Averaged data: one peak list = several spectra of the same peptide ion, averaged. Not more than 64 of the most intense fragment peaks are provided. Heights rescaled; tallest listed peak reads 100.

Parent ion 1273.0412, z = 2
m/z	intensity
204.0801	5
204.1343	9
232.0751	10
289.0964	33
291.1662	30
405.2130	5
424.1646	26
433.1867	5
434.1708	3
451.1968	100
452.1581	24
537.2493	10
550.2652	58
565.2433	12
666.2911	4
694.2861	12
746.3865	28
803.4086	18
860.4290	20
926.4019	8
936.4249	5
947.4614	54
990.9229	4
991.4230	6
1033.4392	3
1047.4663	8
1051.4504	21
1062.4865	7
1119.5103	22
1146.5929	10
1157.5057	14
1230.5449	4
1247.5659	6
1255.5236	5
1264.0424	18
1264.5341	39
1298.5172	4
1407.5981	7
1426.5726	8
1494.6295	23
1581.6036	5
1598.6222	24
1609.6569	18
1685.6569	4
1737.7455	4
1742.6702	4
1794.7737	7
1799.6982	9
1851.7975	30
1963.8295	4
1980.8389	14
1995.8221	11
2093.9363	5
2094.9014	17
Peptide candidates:
1. C(+57.02)AGYLEGGKDSC(+57.02)QGDSGGPVVC(+57.02)SGK (98%)
Monoisotopic mass: 2544.0679 Da; Matched intensity: 98%
Explained peaks:
| m/z | ion |
|---|---|
| 204.08 | a2 |
| 204.13 | y2 |
| 232.08 | b2 |
| 289.10 | b3 |
| 291.17 | y3 |
| 405.21 | AGYL internal |
| 424.16 | a4 |
| 433.19 | y4-H2O |
| 434.17 | y4-NH3 |
| 451.20 | y4 |
| 452.16 | b4 |
| 537.25 | a5 |
| 550.27 | y5 |
| 565.24 | b5 |
| 666.29 | a6 |
| 694.29 | b6 |
| 746.39 | y7 |
| 803.41 | y8 |
| 860.43 | y9 |
| 926.40 | y19(2+) |
| 936.42 | b9 |
| 947.46 | y10 |
| 990.92 | y20(2+) |
| 991.42 | y20(2+) iso1 |
| 1033.44 | b10-H2O |
| 1047.47 | y21(2+) |
| 1051.45 | b10 |
| 1062.49 | y11 |
| 1119.51 | y12 |
| 1157.51 | y23(2+) |
| 1230.54 | y13-NH3 |
| 1247.57 | y13 |
| 1264.04 | precursor-H2O(2+) |
| 1264.53 | precursor-NH3(2+) |
| 1298.52 | b12 |
| 1407.60 | y14 |
| 1426.57 | b13 |
| 1494.63 | y15 |
| 1581.60 | b15-NH3 |
| 1598.62 | b15 |
| 1609.66 | y16 |
| 1685.66 | b16 |
| 1737.75 | y17 |
| 1742.67 | b17 |
| 1794.77 | y18 |
| 1799.70 | b18 |
| 1851.80 | y19 |
| 1980.84 | y20 |
| 1995.82 | b20 |
| 2093.94 | y21 |
| 2094.90 | b21 |

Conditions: Origin (species): Escherichia coli. For these spectra the fragmentation method was HCD.